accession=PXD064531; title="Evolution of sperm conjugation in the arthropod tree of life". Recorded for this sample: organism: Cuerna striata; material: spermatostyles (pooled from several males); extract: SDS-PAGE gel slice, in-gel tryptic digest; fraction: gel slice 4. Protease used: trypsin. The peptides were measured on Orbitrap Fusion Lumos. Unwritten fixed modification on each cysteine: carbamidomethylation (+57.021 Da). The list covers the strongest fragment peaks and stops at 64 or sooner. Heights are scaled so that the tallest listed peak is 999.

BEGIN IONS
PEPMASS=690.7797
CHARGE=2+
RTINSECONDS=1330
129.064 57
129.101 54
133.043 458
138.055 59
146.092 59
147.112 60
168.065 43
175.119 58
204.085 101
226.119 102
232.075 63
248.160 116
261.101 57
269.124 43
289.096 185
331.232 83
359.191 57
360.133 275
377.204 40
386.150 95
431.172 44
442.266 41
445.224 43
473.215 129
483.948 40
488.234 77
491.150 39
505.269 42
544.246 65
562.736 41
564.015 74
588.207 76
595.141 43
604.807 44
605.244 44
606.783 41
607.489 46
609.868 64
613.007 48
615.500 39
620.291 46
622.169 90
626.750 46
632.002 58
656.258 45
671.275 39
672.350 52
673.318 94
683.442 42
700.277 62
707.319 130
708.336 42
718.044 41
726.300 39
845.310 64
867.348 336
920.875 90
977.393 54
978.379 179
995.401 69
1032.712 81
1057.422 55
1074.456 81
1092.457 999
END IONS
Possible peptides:
1) GACPQCSDQETK	99%
PTMs: only the fixed ones
Calculated monoisotopic mass: 1379.5446 Da
Precursor mass error: +0.2 ppm
Matched intensity: 58%
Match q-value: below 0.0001
Order not shown by the fragments: G1-A2
Peak identities:
m/z 1092.457: y9
m/z 133.043: Imm-C(cam)
m/z 867.348: y7
m/z 289.096: b3
m/z 978.379: y8-NH3
m/z 707.319: y6
m/z 248.160: y2
m/z 226.119: int(PQ)
m/z 386.150: b4
m/z 1074.456: y9-H2O
m/z 488.234: y4-NH3
m/z 588.207: int(PQCSD)
m/z 995.401: y8
m/z 232.075: int(AC)
m/z 147.112: y1
m/z 129.064: b2
m/z 261.101: a3
m/z 359.191: y3-H2O
m/z 977.393: y8-H2O
m/z 129.101: y1-H2O
m/z 626.750: y10²⁺
m/z 620.291: y5
m/z 505.269: y4
m/z 377.204: y3